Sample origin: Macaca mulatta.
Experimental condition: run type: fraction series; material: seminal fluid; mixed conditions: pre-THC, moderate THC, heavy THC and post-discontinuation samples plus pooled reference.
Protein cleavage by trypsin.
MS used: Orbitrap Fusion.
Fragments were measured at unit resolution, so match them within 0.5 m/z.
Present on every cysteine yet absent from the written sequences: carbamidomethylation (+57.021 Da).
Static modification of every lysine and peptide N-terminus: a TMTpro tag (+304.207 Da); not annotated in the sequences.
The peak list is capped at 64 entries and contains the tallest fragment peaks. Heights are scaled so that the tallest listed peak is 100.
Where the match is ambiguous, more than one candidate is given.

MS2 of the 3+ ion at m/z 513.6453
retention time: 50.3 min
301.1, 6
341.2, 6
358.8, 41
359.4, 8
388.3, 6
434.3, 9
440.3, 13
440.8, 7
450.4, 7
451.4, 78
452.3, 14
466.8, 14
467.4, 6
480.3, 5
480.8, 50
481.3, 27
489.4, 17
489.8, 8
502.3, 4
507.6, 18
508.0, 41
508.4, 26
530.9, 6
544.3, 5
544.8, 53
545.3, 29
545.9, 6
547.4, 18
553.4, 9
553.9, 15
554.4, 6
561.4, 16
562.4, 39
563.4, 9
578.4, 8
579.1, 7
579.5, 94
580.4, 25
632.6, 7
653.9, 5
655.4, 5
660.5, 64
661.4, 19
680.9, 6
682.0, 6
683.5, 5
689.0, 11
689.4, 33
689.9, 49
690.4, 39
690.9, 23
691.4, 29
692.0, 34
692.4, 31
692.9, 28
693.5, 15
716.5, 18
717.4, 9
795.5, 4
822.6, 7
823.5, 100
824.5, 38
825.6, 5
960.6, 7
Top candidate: ELIYHQK (confident, 99%)
Mods: only the fixed ones; Molecular formula: C59[13C]14H117N13[15N]4O18; Calculated mass: 1537.9114 Da; Precursor mass error: +1.8 ppm; Intensity explained: 53%; Backbone bonds with an ion: 6 of 6; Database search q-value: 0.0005; Order not shown by the fragments: none
Fragment assignments: 451.4 [y1], 579.5 [y2], 716.5 [y3], 358.8 [y3^2+], 440.3 [y4^2+], 553.4 [y6^2+], 434.3 [b1], 547.4 [b2], 660.5 [b3], 823.5 [b4], 960.6 [b5], 480.8 [b5^2+], 544.8 [b6^2+], 561.4 [y2-H2O], 508.0 [precursor-H2O^3+], 452.3 [y1 M+1], 580.4 [y2 M+1], 661.4 [b3 M+1], 717.4 [y3 M+1], 824.5 [b4 M+1]